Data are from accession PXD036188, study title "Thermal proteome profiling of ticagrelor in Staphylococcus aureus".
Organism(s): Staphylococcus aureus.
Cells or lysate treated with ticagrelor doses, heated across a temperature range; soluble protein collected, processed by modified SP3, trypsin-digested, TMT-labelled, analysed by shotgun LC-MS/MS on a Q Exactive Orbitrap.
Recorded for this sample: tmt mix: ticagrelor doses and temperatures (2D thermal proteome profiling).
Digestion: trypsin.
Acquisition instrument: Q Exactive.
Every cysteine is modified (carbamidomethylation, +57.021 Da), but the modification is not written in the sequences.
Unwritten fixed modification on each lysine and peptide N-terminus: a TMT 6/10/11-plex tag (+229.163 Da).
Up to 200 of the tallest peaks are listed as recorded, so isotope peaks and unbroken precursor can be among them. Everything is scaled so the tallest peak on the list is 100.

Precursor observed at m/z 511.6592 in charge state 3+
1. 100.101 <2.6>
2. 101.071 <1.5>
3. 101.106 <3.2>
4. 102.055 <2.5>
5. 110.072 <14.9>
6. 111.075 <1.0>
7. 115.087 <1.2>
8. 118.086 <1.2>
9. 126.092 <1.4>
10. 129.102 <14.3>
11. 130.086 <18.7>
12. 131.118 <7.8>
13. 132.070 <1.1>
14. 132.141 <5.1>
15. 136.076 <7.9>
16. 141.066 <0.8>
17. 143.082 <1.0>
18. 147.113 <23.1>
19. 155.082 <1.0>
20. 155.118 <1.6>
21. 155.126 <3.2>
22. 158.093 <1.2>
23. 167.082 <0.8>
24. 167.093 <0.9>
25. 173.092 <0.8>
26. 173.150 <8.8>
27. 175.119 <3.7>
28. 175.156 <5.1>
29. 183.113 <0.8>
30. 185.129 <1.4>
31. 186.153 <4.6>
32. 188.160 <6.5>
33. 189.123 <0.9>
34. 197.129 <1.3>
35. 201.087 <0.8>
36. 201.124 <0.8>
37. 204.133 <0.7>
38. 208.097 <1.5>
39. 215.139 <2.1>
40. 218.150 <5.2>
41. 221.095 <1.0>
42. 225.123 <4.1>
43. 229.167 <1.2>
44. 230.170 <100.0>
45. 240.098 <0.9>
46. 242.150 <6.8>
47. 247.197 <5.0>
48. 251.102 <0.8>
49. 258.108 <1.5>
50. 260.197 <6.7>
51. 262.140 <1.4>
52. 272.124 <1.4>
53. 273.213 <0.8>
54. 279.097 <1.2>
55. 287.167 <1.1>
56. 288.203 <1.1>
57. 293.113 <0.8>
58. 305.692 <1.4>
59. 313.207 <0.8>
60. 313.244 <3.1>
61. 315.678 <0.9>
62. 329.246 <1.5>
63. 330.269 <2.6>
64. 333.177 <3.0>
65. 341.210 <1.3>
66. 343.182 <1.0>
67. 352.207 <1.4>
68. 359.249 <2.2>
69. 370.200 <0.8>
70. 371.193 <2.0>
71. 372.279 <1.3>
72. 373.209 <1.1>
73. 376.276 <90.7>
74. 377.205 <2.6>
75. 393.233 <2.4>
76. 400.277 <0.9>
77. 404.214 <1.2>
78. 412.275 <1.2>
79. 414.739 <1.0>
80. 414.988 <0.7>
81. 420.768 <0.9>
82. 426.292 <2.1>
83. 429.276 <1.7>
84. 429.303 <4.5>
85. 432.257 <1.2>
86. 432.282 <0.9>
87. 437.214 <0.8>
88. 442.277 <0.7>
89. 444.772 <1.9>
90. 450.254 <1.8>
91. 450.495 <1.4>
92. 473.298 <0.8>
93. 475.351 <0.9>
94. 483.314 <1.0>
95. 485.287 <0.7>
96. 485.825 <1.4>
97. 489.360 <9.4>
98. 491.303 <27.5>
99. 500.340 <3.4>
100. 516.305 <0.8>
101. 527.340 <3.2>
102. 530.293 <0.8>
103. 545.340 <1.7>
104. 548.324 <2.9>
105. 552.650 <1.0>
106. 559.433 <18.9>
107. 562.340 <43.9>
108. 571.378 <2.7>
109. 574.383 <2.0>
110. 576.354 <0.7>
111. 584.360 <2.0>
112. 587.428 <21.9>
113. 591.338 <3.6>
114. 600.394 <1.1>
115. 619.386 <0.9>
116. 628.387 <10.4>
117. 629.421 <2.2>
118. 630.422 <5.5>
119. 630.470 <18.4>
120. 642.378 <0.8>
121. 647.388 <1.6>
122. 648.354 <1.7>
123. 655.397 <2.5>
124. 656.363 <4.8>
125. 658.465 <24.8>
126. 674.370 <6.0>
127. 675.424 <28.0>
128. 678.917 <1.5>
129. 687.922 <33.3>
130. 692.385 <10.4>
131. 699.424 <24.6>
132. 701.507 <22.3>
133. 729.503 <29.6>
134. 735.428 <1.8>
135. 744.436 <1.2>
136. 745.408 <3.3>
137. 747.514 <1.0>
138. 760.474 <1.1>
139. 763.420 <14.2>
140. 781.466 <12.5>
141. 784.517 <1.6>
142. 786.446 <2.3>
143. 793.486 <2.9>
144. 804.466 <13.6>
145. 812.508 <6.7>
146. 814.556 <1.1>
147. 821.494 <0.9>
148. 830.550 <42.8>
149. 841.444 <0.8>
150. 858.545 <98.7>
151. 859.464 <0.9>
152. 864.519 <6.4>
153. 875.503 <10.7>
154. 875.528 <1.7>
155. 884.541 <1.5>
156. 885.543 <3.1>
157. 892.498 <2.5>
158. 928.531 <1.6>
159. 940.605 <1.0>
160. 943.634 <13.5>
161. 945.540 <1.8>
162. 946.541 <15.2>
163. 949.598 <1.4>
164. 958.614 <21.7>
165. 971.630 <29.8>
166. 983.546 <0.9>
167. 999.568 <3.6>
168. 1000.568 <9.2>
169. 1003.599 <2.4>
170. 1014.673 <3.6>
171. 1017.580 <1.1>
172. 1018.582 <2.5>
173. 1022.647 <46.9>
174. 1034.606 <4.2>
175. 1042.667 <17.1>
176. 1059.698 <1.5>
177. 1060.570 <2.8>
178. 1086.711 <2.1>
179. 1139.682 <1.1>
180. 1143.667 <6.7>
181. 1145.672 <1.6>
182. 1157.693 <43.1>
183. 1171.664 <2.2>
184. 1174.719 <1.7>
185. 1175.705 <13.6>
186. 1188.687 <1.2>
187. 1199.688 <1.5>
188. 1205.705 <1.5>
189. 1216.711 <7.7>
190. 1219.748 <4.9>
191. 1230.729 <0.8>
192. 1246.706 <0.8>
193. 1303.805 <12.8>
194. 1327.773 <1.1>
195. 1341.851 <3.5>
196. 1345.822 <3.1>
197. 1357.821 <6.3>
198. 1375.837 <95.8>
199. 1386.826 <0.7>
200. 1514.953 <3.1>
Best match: KAAELADK - very high, 99%
Chemical formula: C60[13C]12H124N13[15N]3O19 | Calculated mass: 1531.9542 Da | Precursor error: +1.0 ppm | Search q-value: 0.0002 | Taxon: Staphylococcus aureus
Assignments: 102.055 -> immonium E, 115.087 -> int(AA-CO), 143.082 -> int(AA), 173.092 -> int(AE-CO), 185.129 -> int(LA), 201.087 -> int(AE), 230.170 -> tag ion, 272.124 -> int(AAE), 359.249 -> y1-NH3, 376.276 -> y1, 420.768 -> b4-H2O^2, 491.303 -> y2, 559.433 -> a1, 562.340 -> y3, 587.428 -> b1, 630.470 -> a2, 658.465 -> b2, 675.424 -> y4, 701.507 -> a3, 729.503 -> b3, 804.466 -> y5, 830.550 -> a4, 858.545 -> b4, 875.503 -> y6, 928.531 -> y7-H2O, 943.634 -> a5, 946.541 -> y7, 971.630 -> b5, 1014.673 -> a6, 1042.667 -> b6, 1139.682 -> b7-H2O, 1157.693 -> b7